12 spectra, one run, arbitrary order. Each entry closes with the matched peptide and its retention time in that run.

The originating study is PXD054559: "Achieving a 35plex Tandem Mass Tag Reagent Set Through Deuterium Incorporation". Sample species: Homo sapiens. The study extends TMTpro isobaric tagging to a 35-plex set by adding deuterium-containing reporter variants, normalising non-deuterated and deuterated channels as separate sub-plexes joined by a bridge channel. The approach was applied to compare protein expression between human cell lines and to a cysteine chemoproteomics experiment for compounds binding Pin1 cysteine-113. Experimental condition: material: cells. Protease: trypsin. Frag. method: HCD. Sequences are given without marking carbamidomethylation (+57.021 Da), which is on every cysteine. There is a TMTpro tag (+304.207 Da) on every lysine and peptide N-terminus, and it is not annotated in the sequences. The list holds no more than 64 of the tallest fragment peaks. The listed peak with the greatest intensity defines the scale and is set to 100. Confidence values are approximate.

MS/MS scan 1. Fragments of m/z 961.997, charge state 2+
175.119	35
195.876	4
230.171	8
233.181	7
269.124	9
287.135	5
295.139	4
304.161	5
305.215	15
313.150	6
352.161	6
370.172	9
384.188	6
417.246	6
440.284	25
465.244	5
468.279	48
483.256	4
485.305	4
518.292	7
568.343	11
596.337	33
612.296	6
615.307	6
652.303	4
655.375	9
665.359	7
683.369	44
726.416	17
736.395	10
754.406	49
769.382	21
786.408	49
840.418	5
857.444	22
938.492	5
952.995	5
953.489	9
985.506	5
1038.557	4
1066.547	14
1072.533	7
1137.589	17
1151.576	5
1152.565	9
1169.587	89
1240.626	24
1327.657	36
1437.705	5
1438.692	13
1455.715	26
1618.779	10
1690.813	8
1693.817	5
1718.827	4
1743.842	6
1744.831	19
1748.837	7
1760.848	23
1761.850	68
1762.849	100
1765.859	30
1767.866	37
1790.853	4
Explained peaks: y1 at 175.119 | y2 at 304.161 | y3 at 417.246 | y4 at 518.292 | y7 at 786.408 | y8 at 857.444 | y9 at 985.506 | y10 at 1072.533 | y11 at 1169.587 | y12 at 1240.626 | y13 at 1327.657 | y14 at 1455.715 | b1 at 468.279 | b2 at 596.337 | b3 at 683.369 | b4 at 754.406 | b6 at 938.492 | b7 at 1066.547 | b8 at 1137.589 | y2-NH3 at 287.135 | y5-NH3 at 615.307 | y7-NH3 at 769.382 | y8-NH3 at 840.418 | y11-H2O at 1151.576 | y11-NH3 at 1152.565 | y14-H2O at 1437.705 | y14-NH3 at 1438.692 | b3-H2O at 665.359 | b4-H2O at 736.395 | a1 at 440.284 | a2 at 568.343 | a3 at 655.375 | a7 at 1038.557 | precursor-H2O++ at 952.995 | precursor-NH3++ at 953.489 | internal PGN at 269.124 | internal PSQ-H2O at 295.139 | internal PSQ at 313.150 | internal PGNT at 370.172 | internal QSAP at 384.188 | internal PGNTI at 483.256 | internal PGNTIE at 612.296 | cleaved tag at 305.215
Peptide: YQSAPSQAPGNTIER
P(correct): 99%
tR = 18.0 min

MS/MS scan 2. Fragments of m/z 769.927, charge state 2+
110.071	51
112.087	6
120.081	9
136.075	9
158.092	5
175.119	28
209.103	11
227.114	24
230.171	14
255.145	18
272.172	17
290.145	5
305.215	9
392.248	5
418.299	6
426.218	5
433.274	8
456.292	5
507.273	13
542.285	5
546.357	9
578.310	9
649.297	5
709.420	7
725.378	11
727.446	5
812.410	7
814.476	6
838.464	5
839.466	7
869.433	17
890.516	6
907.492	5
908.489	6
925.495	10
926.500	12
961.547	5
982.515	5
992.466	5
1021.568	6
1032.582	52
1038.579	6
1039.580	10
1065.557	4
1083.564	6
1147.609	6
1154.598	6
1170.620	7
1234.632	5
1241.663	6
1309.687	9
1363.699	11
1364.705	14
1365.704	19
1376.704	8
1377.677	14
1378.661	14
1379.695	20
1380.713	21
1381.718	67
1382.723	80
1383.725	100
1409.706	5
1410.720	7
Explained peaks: y1 at 175.119 | y2 at 272.172 | y4 at 456.292 | y7 at 727.446 | y8 at 814.476 | y9 at 961.547 | y10 at 1032.582 | y11 at 1147.609 | b1 at 392.248 | b2 at 507.273 | b3 at 578.310 | b4 at 725.378 | b5 at 812.410 | b6 at 869.433 | b7 at 982.515 | b8 at 1083.564 | b9 at 1154.598 | y1-NH3 at 158.092 | y2-NH3 at 255.145 | b8-H2O at 1065.557 | immonium R-NH3 at 112.087 | immonium F at 120.081 | cleaved tag at 305.215
Peptide: SDAFSGLTALPR
P(correct): 99%
tR = 60.3 min

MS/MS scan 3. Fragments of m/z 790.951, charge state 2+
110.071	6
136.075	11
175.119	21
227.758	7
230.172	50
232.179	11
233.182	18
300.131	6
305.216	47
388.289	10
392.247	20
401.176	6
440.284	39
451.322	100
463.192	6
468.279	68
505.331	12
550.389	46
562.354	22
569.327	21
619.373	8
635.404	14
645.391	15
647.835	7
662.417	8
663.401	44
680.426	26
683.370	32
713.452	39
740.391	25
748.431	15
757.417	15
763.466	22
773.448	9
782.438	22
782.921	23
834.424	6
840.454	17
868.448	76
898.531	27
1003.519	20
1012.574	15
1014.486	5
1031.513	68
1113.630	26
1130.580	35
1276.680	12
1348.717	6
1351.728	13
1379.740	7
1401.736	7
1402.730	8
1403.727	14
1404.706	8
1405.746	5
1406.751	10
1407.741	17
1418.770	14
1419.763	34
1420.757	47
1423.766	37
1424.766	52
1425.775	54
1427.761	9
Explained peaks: y1 at 451.322 | y2 at 550.389 | y3 at 713.452 | y5 at 898.531 | y6 at 1012.574 | y7 at 1113.630 | b1 at 468.279 | b2 at 569.327 | b3 at 683.370 | b4 at 740.391 | b5 at 868.448 | b6 at 1031.513 | b7 at 1130.580 | b6-NH3 at 1014.486 | a1 at 440.284 | a5 at 840.454 | a6 at 1003.519 | precursor-NH3++ at 782.438 | internal NGQ at 300.131 | internal TNGQ at 401.176 | internal NGQY at 463.192 | immonium Y at 136.075 | cleaved tag at 305.216
Peptide: YTNGQYVK
P(correct): 99%
tR = 23.8 min

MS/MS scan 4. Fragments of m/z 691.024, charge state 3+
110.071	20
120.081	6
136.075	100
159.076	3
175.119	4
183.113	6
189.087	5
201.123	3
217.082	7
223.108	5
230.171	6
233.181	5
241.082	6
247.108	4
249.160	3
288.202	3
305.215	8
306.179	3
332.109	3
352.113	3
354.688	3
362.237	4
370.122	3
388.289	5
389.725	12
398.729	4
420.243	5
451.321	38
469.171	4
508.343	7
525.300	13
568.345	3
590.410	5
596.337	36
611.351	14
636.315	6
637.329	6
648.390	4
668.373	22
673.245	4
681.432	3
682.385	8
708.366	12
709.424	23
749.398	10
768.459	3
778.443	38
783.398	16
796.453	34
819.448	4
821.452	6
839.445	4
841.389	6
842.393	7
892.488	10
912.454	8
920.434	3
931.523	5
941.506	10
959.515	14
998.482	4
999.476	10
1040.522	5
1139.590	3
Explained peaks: y1 at 451.321 | y2 at 611.351 | y2++ at 306.179 | y3 at 668.373 | y4 at 783.398 | y6 at 999.476 | b1 at 362.237 | b2 at 525.300 | b3 at 596.337 | b4 at 709.424 | b5 at 796.453 | b6 at 959.515 | b5-H2O at 778.443 | b6-H2O at 941.506 | a3 at 568.345 | a4 at 681.432 | a5 at 768.459 | a6 at 931.523 | internal LS-H2O at 183.113 | internal SE-CO at 189.087 | internal LS at 201.123 | internal SE at 217.082 | internal SED at 332.109 | immonium Y at 136.075 | cleaved tag at 305.215
Peptide: GYALSYLSEDGCK
P(correct): 99%
tR = 56.8 min

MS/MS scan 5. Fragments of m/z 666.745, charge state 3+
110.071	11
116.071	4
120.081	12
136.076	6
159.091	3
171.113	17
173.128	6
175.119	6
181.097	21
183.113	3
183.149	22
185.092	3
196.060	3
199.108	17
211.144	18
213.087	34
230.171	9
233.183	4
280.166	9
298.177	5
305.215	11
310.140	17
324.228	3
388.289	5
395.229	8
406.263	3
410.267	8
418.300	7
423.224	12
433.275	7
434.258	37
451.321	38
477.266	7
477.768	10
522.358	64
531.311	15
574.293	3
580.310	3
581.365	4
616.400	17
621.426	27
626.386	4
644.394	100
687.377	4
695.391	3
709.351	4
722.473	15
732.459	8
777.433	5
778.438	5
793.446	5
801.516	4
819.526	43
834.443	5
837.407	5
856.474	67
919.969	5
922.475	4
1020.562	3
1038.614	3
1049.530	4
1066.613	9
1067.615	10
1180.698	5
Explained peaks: y1 at 451.321 | y2 at 522.358 | y3 at 621.426 | y4 at 722.473 | y5 at 819.526 | y5++ at 410.267 | b1 at 434.258 | b2 at 531.311 | b3 at 644.394 | b5 at 856.474 | b7 at 1066.613 | y5-H2O at 801.516 | b3-H2O at 626.386 | a1 at 406.263 | a3 at 616.400 | a7 at 1038.614 | internal VA at 171.113 | internal PT-H2O at 181.097 | internal PI-CO at 183.149 | internal PD-CO at 185.092 | internal PT at 199.108 | internal PI at 211.144 | internal PD at 213.087 | internal PTV-H2O at 280.166 | internal PTV at 298.177 | internal PDP at 310.140 | internal PLL at 324.228 | internal PIPD at 423.224 | cleaved tag at 305.215 | b7 13C at 1067.615
Peptide: EPIPDPLLPTVAK
P(correct): 99%
tR = 82.5 min

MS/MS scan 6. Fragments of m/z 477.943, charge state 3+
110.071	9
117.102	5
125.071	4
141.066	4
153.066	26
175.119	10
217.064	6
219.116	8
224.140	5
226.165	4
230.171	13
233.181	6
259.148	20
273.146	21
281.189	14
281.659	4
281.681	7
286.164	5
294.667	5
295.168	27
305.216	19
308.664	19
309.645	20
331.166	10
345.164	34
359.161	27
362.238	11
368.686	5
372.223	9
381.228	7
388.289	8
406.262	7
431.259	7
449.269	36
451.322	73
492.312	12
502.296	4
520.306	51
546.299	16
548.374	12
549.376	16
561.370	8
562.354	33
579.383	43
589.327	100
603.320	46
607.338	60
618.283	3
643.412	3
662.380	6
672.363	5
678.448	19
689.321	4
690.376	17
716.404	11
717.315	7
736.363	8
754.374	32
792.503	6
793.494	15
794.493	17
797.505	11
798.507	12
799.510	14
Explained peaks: y1 at 451.322 | y1++ at 226.165 | y2 at 579.383 | y3 at 678.448 | b1 at 362.238 | b2 at 449.269 | b3 at 520.306 | b4 at 607.338 | b5 at 754.374 | y2-H2O at 561.370 | y2-NH3 at 562.354 | y2-NH3++ at 281.681 | b2-H2O at 431.259 | b3-H2O at 502.296 | b4-H2O at 589.327 | b5-CH4SO at 690.376 | b5-H2O at 736.363 | a3 at 492.312 | cleaved tag at 305.216
Peptide: GSASM[+15.9949]VQK
P(correct): 99%
tR = 13.6 min

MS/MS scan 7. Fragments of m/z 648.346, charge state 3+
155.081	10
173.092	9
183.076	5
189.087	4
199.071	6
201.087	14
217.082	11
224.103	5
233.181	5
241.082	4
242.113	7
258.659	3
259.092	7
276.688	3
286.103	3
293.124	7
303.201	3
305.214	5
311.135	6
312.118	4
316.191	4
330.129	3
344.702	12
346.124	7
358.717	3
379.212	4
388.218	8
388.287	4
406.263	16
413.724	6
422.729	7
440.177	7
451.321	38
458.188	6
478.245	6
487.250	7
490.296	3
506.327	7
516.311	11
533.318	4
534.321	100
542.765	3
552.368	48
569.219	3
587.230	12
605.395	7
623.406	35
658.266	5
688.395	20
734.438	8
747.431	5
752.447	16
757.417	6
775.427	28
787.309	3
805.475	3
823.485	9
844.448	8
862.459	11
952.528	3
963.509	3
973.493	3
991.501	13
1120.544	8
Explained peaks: y1 at 451.321 | y2 at 552.368 | y2++ at 276.688 | y3 at 623.406 | y4 at 752.447 | y5 at 823.485 | y6 at 952.528 | b1 at 406.263 | b2 at 534.321 | b4 at 688.395 | b5 at 775.427 | b6 at 862.459 | b7 at 991.501 | b8 at 1120.544 | y3-H2O at 605.395 | y3-H2O++ at 303.201 | y4-H2O at 734.438 | y5-H2O at 805.475 | b2-H2O at 516.311 | b5-H2O at 757.417 | b6-H2O at 844.448 | b7-H2O at 973.493 | a2 at 506.327 | a5 at 747.431 | a7 at 963.509 | internal PG at 155.081 | internal AT at 173.092 | internal EA-H2O at 183.076 | internal SE-CO at 189.087 | internal SE-H2O at 199.071 | internal EA at 201.087 | internal SE at 217.082 | internal PGS-H2O at 224.103 | internal EE-H2O at 241.082 | internal PGS at 242.113 | internal EE at 259.092 | internal EEA-H2O at 312.118 | internal EEA at 330.129 | internal SEE at 346.124 | internal PGSSE at 458.188 | internal PGSSEE at 587.230 | cleaved tag at 305.214
Peptide: TQPGSSEEAEATK
P(correct): 99%
tR = 15.2 min

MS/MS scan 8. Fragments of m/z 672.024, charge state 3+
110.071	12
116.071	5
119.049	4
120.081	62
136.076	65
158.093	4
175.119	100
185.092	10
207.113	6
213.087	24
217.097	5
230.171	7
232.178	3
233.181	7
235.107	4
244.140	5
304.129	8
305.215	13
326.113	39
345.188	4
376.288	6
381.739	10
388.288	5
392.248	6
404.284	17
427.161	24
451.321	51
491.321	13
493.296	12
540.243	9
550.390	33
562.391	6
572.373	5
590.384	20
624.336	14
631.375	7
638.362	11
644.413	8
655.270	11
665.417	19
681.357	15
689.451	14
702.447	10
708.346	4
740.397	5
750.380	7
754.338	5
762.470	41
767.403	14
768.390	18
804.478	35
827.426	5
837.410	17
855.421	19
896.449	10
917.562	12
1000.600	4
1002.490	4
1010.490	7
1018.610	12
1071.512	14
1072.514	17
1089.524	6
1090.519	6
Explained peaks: y1 at 451.321 | y2 at 550.390 | y3 at 665.417 | y4 at 762.470 | y4++ at 381.739 | b1 at 392.248 | b2 at 493.296 | b3 at 624.336 | b4 at 681.357 | b5 at 768.390 | b6 at 855.421 | b7 at 1002.490 | b8 at 1089.524 | b5-H2O at 750.380 | b6-H2O at 837.410 | b8-H2O at 1071.512 | a5 at 740.397 | a6 at 827.426 | internal PD-CO at 185.092 | internal SF-CO at 207.113 | internal PD at 213.087 | internal SF-H2O at 217.097 | internal SF at 235.107 | immonium F at 120.081 | immonium Y at 136.076 | cleaved tag at 305.215 | b8-H2O 13C at 1072.514 | b8 13C at 1090.519
Peptide: STMGSSFSYPDVK
P(correct): 99%
tR = 51.5 min

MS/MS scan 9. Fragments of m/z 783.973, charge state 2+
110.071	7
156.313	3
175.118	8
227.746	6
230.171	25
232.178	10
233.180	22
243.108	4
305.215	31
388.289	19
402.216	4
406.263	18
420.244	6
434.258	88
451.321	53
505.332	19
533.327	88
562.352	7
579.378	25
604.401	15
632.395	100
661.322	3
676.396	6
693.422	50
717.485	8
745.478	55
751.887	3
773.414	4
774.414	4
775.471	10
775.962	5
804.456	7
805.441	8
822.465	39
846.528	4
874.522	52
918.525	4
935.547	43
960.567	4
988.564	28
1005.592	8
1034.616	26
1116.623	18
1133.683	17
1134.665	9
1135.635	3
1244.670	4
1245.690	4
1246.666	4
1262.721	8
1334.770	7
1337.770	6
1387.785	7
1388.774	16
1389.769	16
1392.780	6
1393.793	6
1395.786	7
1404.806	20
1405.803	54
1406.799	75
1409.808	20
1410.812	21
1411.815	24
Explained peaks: y1 at 451.321 | y2 at 579.378 | y3 at 693.422 | y4 at 822.465 | y5 at 935.547 | y6 at 1034.616 | y7 at 1133.683 | b1 at 434.258 | b2 at 533.327 | b3 at 632.395 | b4 at 745.478 | b5 at 874.522 | b6 at 988.564 | b7 at 1116.623 | y2-NH3 at 562.352 | y3-NH3 at 676.396 | y4-H2O at 804.456 | y4-NH3 at 805.441 | y5-NH3 at 918.525 | a1 at 406.263 | a2 at 505.332 | a3 at 604.401 | a4 at 717.485 | a5 at 846.528 | a6 at 960.567 | internal NQ at 243.108 | cleaved tag at 305.215
Peptide: EVVLENQK
P(correct): 99%
tR = 31.9 min

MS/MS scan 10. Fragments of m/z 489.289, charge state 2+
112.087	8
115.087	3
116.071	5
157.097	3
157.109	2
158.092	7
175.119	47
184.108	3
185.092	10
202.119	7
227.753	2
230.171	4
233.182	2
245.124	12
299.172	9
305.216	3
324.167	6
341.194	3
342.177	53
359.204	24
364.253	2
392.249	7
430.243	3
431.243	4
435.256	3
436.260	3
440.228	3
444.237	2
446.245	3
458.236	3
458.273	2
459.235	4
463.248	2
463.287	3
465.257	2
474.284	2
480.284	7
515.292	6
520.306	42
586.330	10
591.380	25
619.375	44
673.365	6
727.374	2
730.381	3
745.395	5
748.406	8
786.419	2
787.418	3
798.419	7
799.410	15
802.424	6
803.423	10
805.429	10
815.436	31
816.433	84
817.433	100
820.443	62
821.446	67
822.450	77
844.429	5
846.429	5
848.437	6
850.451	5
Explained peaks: y1 at 175.119 | y3 at 359.204 | y4 at 458.273 | y5 at 515.292 | y6 at 586.330 | b1 at 392.249 | b2 at 463.287 | b3 at 520.306 | b4 at 619.375 | y1-H2O at 157.109 | y1-NH3 at 158.092 | y2-NH3 at 245.124 | y3-H2O at 341.194 | y3-NH3 at 342.177 | a1 at 364.253 | a4 at 591.380 | precursor-H2O++ at 480.284 | immonium R-NH3 at 112.087 | cleaved tag at 305.216
Peptide: SAGVPSR
P(correct): 98%
tR = 10.4 min

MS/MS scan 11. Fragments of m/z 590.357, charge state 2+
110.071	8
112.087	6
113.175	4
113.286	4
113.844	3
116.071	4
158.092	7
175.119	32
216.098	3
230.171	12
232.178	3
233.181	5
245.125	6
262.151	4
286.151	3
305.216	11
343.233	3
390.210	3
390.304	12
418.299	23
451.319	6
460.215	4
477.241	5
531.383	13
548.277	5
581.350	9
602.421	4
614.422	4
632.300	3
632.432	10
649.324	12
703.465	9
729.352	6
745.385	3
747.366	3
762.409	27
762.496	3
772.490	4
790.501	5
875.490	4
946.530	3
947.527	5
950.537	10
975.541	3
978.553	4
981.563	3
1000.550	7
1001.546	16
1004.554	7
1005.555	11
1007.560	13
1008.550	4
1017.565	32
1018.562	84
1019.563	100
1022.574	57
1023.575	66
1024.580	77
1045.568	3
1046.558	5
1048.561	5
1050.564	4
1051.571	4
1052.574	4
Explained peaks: y1 at 175.119 | y2 at 262.151 | y3 at 390.210 | y4 at 477.241 | y5 at 548.277 | y6 at 649.324 | y7 at 762.409 | b1 at 418.299 | b2 at 531.383 | b3 at 632.432 | b4 at 703.465 | b5 at 790.501 | y1-NH3 at 158.092 | y2-NH3 at 245.125 | y4-NH3 at 460.215 | y6-NH3 at 632.300 | y7-NH3 at 745.385 | b3-H2O at 614.422 | b5-H2O at 772.490 | a1 at 390.304 | precursor-H2O++ at 581.350 | immonium R-NH3 at 112.087 | cleaved tag at 305.216
Peptide: ILTASQSR
P(correct): 99%
tR = 22.3 min

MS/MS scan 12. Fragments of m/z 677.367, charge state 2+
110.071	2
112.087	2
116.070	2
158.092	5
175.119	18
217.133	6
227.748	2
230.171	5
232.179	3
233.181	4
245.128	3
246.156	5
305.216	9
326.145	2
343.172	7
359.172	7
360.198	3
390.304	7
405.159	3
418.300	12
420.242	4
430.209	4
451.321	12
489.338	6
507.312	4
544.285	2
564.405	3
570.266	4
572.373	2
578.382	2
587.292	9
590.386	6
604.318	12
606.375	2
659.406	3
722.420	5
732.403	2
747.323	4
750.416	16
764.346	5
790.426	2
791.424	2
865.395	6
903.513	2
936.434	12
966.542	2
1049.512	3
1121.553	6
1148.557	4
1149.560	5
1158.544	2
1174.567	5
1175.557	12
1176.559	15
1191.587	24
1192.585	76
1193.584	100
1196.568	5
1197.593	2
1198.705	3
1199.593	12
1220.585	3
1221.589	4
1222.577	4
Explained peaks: y1 at 175.119 | y2 at 246.156 | y3 at 360.198 | y5 at 604.318 | y6 at 764.346 | y7 at 865.395 | y8 at 936.434 | b1 at 418.300 | b2 at 489.338 | b3 at 590.386 | b4 at 750.416 | y1-NH3 at 158.092 | y3-NH3 at 343.172 | y5-NH3 at 587.292 | y6-NH3 at 747.323 | b3-H2O at 572.373 | b4-H2O at 732.403 | a1 at 390.304 | a4 at 722.420 | internal PFN at 359.172 | internal CPF at 405.159 | internal PFNA at 430.209 | immonium R-NH3 at 112.087 | cleaved tag at 305.216
Peptide: LATCPFNAR
P(correct): 99%
tR = 34.7 min